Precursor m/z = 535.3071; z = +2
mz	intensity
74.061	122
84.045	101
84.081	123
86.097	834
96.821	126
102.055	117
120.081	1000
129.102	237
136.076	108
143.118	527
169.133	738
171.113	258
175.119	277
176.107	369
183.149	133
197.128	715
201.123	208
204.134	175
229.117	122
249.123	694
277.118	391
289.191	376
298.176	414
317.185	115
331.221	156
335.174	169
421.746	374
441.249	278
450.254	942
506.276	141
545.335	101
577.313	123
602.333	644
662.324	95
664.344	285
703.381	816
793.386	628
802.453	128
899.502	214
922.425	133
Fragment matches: y2 +M[Carbamidomethyl]K (335.174), y5 +PAV (602.333), y6 +T (703.381), y7 +V (802.453), y8 +P (899.502), y8^2 (450.254), b2 +AV (171.113), y1-18 (129.102), y8-18^2 (441.249), a2 (143.118), internal PVT (298.176), imm. T (74.061), imm. K-17 (84.081)
Best match: AVPVTPAVM[Carbamidomethyl]K (tentative, 50%); alternatively AVPVTPAVMK[Carbamidomethyl] (doubtful, 20%)
The peaks do not settle the modification site.
Neutral mass: 1068.600 Da

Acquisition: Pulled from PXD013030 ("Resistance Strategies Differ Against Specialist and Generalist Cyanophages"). Experimental condition: organism: Synechococcus; treatment: uninfected. The protease used was trypsin. The mass spectrometer used was Q Exactive, with HCD as the fragmentation method.